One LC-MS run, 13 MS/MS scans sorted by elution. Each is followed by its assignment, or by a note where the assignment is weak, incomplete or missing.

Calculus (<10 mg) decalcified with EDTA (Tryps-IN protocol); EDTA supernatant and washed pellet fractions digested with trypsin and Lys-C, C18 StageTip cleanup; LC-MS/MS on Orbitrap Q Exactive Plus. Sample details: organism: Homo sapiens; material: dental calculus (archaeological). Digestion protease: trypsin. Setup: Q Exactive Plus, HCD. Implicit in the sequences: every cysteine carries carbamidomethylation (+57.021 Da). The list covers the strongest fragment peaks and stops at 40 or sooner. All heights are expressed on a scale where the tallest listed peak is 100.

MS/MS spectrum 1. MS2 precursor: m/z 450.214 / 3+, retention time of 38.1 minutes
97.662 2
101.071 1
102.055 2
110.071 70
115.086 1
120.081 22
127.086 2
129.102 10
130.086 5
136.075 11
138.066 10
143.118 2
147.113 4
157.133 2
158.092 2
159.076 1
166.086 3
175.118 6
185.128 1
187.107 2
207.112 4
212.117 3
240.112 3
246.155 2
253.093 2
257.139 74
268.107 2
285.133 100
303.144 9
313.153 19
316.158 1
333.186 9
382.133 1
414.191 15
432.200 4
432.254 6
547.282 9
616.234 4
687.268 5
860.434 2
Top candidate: AYDHEAIDVSAR via the M+2 peak
Confidence in the match: 0.90
Also possible: none
PTMs: none
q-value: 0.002
What each peak is: y1 at 175.118 | y2 at 246.155 | y3 at 333.186 | y4 at 432.254 | y5 at 547.282 | y8 at 860.434 | b5 at 616.234 | b6 at 687.268 | y1-17 at 158.092 | y3-17 at 316.158 | a2 at 207.112 | internal-DHE at 382.133 | Imm-E at 102.055 | Imm-H at 110.071 | Imm-Y at 136.075

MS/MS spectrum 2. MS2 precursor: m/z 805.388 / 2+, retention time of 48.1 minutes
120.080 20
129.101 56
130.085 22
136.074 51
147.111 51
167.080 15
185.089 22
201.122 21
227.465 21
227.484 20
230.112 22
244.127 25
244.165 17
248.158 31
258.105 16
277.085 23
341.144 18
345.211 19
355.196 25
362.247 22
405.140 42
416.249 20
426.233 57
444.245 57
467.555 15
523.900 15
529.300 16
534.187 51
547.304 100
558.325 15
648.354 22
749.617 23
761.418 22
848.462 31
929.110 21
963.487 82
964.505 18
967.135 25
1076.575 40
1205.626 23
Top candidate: M[Oxidation]EQQ[Deamidated]IDSLTPTTTK
Confidence in the match: 0.90
Also possible: none
PTMs: oxidation on M1 and deamidation on Q4
What each peak is: y1 at 147.111 | y2 at 248.158 | y5 at 547.304 | y6 at 648.354 | y8 at 848.462 | y9 at 963.487 | y10 at 1076.575 | y11 at 1205.626 | b2 at 277.085 | b3 at 405.140 | b4 at 534.187 | y1-18 at 129.101 | y1-17 at 130.085 | y5-18 at 529.300 | b3-64 at 341.144 | internal-SL at 201.122 | internal-EQ-28 at 230.112 | internal-EQ at 258.105

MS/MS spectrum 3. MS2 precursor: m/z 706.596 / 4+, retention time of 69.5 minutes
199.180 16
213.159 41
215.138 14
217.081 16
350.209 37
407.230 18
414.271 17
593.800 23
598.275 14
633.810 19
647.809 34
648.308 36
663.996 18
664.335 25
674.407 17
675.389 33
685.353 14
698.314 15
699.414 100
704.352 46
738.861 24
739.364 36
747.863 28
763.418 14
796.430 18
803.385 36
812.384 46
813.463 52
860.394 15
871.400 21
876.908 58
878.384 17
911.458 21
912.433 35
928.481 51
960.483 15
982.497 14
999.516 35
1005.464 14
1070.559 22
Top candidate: VLEQHRPDDGFLSEEAADNPERLGK via the M+1 peak
Confidence in the match: 0.99
Also possible: none
PTMs: none
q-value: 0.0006
What each peak is: y6 at 699.414 | y6^2+ at 350.209 | y7 at 813.463 | y7^2+ at 407.230 | y8 at 928.481 | y9 at 999.516 | y10 at 1070.559 | y20^3+ at 739.364 | b2 at 213.159 | b6 at 763.418 | b11^2+ at 647.809 | b12^2+ at 704.352 | b13^2+ at 747.863 | b14^2+ at 812.384 | b15^2+ at 876.908 | b16^2+ at 912.433 | b18^2+ at 1005.464 | y7-17 at 796.430 | y8-17 at 911.458 | y9-17 at 982.497 | b13-18^2+ at 738.861 | b14-18^2+ at 803.385 | internal-SE at 217.081 | b11^2+ iso1 at 648.308

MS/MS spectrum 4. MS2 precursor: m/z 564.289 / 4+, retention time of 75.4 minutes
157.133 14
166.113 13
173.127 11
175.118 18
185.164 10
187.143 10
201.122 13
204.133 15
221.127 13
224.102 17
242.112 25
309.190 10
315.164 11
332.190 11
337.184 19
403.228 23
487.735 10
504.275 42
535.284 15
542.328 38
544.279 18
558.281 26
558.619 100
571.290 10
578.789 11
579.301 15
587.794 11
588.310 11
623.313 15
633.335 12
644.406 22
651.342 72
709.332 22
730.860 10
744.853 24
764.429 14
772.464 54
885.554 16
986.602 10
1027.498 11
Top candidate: KAGM[Oxidation]ERGDLLSAN[Deamidated]GAIFTAQGK via the M+2 peak
Confidence in the match: 0.90
Also possible: none
PTMs: oxidation on M4 and deamidation on N13
What each peak is: y2 at 204.133 | y3 at 332.190 | y4 at 403.228 | y5 at 504.275 | y6 at 651.342 | y7 at 764.429 | b9^2+ at 487.735 | b10^2+ at 544.279 | b11^2+ at 587.794 | b12^2+ at 623.313 | b14^2+ at 709.332 | b15^2+ at 744.853 | y3-17 at 315.164 | y6-18 at 633.335 | b11-18^2+ at 578.789

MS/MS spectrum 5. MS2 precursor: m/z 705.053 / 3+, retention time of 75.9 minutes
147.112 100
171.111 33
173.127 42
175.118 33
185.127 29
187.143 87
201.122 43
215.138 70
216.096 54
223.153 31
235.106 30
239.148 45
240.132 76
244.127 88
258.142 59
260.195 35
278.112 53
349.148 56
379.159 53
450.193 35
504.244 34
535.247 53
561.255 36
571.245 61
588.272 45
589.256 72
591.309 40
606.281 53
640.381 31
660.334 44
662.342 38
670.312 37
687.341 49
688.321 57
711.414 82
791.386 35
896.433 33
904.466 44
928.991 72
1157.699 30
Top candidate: ARVVDVAPDSVVIEATGTQGK via the M+1 peak
Confidence in the match: 0.90
Also possible: none
PTMs: none
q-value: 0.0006
What each peak is: y1 at 147.112 | y6 at 591.309 | y7 at 662.342 | y8 at 791.386 | y9 at 904.466 | b6 at 640.381 | b7 at 711.414

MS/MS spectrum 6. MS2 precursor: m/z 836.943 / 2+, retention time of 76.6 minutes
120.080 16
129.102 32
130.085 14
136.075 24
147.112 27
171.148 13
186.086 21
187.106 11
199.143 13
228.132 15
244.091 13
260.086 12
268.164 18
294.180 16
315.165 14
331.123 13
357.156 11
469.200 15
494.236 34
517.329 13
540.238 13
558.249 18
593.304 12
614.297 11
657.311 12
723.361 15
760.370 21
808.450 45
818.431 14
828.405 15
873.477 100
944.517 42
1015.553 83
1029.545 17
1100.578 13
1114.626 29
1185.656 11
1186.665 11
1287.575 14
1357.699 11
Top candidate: AGVSGDAVAAPMQGTVIK via the M+1 peak
Confidence in the match: 0.99
Also possible: none
PTMs: none
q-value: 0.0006
What each peak is: y1 at 147.112 | y5 at 517.329 | y8 at 873.477 | y9 at 944.517 | y10 at 1015.553 | y11 at 1114.626 | y12 at 1185.656 | y14 at 1357.699 | b3 at 228.132 | b4 at 315.165 | b7 at 558.249 | b8 at 657.311 | y1-18 at 129.102 | y1-17 at 130.085 | b6-18 at 469.200 | b7-18 at 540.238 | internal-QG at 186.086 | internal-VS at 187.106 | internal-GDA at 244.091 | internal-SGD at 260.086 | internal-SGDA at 331.123 | internal-PMQ at 357.156 | y12 iso1 at 1186.665

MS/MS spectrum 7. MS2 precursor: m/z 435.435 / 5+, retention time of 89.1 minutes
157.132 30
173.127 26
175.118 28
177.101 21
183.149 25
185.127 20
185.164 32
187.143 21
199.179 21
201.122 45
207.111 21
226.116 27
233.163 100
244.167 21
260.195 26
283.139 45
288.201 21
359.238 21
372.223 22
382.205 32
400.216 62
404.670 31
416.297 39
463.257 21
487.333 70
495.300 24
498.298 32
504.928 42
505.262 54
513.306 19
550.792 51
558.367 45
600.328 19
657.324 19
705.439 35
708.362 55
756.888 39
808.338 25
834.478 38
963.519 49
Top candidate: FLGDKVPSEVHEEFAALRK via the M+1 peak
Confidence in the match: 0.99
Also possible: none
PTMs: none
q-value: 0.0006
What each peak is: y3 at 416.297 | y4 at 487.333 | y4^2+ at 244.167 | y5 at 558.367 | y6 at 705.439 | y7 at 834.478 | y8 at 963.519 | y9^2+ at 550.792 | y10^2+ at 600.328 | y12^2+ at 708.362 | y13^2+ at 756.888 | y13^3+ at 504.928 | a2 at 233.163 | internal-AL-28 at 157.132 | internal-AL at 185.127 | internal-GDKV at 400.216 | y13^3+ iso1 at 505.262

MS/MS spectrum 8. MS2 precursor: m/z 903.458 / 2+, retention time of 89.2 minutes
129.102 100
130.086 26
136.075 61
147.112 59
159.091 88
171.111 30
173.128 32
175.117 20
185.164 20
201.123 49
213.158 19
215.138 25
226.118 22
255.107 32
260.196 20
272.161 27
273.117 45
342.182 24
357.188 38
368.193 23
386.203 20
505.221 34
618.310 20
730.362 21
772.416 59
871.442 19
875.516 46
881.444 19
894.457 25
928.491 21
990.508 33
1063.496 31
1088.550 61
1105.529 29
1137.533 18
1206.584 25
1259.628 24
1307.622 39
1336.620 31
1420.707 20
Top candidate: VAWIAQN[Deamidated]SYPQTDLAK
Confidence in the match: 0.95
Also possible: none
PTMs: deamidation on N7
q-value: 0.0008
What each peak is: y1 at 147.112 | y7 at 772.416 | y10 at 1137.533 | y12 at 1336.620 | b2 at 171.111 | b3 at 357.188 | b8 at 871.442 | b11 at 1259.628 | y1-18 at 129.102 | y1-17 at 130.086 | y2-17 at 201.123 | prec-18^2+ at 894.457 | Imm-Y at 136.075 | Imm-W at 159.091

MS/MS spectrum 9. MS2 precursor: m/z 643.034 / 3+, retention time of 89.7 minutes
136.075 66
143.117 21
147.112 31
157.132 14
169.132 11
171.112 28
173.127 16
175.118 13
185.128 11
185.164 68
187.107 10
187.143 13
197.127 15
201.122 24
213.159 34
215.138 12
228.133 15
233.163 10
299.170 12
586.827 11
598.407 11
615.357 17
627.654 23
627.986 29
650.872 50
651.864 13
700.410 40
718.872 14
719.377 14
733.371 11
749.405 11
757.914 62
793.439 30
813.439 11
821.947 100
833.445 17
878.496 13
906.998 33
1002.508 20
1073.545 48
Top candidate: LGLGADVAQVTGALRSGRGK via the M+1 peak
Confidence in the match: 0.90
Also possible: none
PTMs: none
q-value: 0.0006
What each peak is: y1 at 147.112 | y12^2+ at 615.357 | y13^2+ at 650.872 | y14^2+ at 700.410 | y15^2+ at 757.914 | y16^2+ at 793.439 | y17^2+ at 821.947 | y18^2+ at 878.496 | y19^2+ at 906.998 | b2 at 171.112 | y2-17 at 187.107 | y15-17^2+ at 749.405 | y17-17^2+ at 813.439 | a2 at 143.117 | internal-AL-28 at 157.132 | internal-VT-28 at 173.127 | internal-AL at 185.128 | internal-VT at 201.122 | internal-QV at 228.133 | internal-VAQ at 299.170

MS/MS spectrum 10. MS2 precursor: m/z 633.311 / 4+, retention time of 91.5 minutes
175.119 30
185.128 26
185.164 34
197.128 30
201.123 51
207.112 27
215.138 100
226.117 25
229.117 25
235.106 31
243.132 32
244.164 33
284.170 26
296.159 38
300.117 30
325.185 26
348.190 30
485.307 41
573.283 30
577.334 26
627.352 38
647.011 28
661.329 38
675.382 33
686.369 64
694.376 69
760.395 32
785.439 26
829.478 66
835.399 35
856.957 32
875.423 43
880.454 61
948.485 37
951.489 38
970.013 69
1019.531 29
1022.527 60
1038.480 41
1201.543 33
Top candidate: LKDTDLVPSDTAAYYDVETFHK via the M+2 peak
Confidence in the match: 0.90
Also possible: none
PTMs: none
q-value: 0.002
What each peak is: y2 at 284.170 | y5 at 661.329 | y6 at 760.395 | y7 at 875.423 | y8 at 1038.480 | y9 at 1201.543 | b5 at 573.283 | b6 at 686.369 | b7 at 785.439 | internal-PSD at 300.117

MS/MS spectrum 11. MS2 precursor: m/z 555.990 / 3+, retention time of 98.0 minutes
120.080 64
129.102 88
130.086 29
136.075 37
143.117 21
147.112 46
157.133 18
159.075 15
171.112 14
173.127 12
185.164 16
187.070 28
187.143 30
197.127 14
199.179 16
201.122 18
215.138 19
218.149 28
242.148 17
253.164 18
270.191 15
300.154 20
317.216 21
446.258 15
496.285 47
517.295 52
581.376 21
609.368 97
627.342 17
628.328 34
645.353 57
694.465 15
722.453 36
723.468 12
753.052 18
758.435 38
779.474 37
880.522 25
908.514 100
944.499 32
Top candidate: none found

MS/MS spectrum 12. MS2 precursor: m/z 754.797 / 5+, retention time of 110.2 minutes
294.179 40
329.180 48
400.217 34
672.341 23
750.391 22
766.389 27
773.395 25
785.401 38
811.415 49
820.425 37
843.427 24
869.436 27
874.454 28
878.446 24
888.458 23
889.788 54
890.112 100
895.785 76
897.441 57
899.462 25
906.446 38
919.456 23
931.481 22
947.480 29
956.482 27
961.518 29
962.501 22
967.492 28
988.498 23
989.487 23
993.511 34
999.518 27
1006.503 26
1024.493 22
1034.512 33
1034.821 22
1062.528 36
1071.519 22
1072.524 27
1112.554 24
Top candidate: TNLAMLQPTIPGYKVETVGDDIAWMRPGPDGRLR via the M+2 peak
Confidence in the match: 0.55
Also possible: none
What each peak is: y14^2+ at 820.425 | y16^2+ at 906.446 | y18^2+ at 1006.503 | y24^3+ at 895.785 | y27^3+ at 999.518 | b3 at 329.180 | b4 at 400.217 | y14-18^2+ at 811.415 | y16-18^2+ at 897.441

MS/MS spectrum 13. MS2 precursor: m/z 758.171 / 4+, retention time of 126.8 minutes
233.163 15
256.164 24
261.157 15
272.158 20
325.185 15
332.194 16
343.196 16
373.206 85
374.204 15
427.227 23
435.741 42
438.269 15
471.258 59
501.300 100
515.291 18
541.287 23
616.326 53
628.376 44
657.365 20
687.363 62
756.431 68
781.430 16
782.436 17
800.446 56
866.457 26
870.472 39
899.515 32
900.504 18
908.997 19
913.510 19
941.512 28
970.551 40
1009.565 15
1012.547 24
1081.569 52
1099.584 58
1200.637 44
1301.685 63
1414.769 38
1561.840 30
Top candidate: VTRSALQNAASIAALFLTTEAVIADKPEK via the M+1 peak
Confidence in the match: 0.98
Also possible: none
PTMs: none
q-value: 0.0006
What each peak is: y3 at 373.206 | y4 at 501.300 | y5 at 616.326 | y6 at 687.363 | y7 at 800.446 | y8 at 899.515 | y9 at 970.551 | y11 at 1200.637 | y12 at 1301.685 | y13 at 1414.769 | y14 at 1561.840 | y14^2+ at 781.430 | y17^2+ at 908.997 | b5 at 515.291 | b6 at 628.376 | b7 at 756.431 | b8 at 870.472 | b8^2+ at 435.741 | b9 at 941.512 | b9^2+ at 471.258 | b10 at 1012.547 | b11 at 1099.584 | y7-18 at 782.436 | b4-17 at 427.227 | b11-18 at 1081.569 | b11-18^2+ at 541.287 | a9 at 913.510 | internal-LF-28 at 233.163 | internal-IAA at 256.164 | internal-LF at 261.157 | internal-SAL at 272.158 | internal-ALF at 332.194 | internal-AASI at 343.196